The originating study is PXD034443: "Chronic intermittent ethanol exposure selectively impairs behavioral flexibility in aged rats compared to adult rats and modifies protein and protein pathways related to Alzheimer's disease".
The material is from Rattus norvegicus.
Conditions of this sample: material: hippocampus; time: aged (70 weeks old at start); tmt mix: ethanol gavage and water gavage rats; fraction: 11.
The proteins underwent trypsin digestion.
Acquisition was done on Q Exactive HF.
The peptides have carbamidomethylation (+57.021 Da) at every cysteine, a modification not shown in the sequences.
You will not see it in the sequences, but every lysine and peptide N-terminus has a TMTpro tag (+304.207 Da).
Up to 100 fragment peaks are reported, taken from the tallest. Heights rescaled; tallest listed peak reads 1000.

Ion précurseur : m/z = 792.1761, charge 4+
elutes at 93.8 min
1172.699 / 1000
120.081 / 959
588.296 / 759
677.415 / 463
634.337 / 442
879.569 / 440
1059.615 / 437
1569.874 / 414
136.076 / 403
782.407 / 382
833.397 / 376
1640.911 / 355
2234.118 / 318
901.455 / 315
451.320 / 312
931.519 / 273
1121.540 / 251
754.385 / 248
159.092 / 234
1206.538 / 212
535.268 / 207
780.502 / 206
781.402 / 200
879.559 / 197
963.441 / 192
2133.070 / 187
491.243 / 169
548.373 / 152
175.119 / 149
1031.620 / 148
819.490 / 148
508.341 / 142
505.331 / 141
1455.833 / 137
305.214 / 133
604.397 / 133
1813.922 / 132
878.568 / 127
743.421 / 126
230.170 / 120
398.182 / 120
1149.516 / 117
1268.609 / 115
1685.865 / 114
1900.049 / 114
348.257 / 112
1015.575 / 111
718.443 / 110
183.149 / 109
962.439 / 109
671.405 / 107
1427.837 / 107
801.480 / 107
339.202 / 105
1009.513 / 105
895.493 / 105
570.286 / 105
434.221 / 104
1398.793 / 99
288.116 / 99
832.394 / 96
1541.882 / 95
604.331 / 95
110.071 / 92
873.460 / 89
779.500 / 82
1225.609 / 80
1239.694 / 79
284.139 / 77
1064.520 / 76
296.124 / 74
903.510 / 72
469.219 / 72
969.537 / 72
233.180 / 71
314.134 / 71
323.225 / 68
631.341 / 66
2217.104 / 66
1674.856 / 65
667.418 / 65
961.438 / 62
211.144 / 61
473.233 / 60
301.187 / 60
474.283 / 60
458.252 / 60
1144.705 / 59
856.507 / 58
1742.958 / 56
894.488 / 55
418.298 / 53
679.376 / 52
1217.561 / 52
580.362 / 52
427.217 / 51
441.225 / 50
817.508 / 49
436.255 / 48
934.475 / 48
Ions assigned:
159.092 imm(W)
175.119 y1
305.214 whole tag
441.225 y3-NH3
458.252 y3
505.331 b2
604.397 b3
718.443 b4
743.421 y6
801.480 b5-H2O
819.490 b5
856.507 y7
1239.694 y11
1674.856 y15
1685.865 b14
1813.922 b15
2133.070 y20
2217.104 y21-NH3
2234.118 y21
Top candidate: TVVNTITGSTNVGDQLPTGQLSVVPWR + a sodium ion in place of a proton (+21.982 Da) (site open)
Confidence: 0.40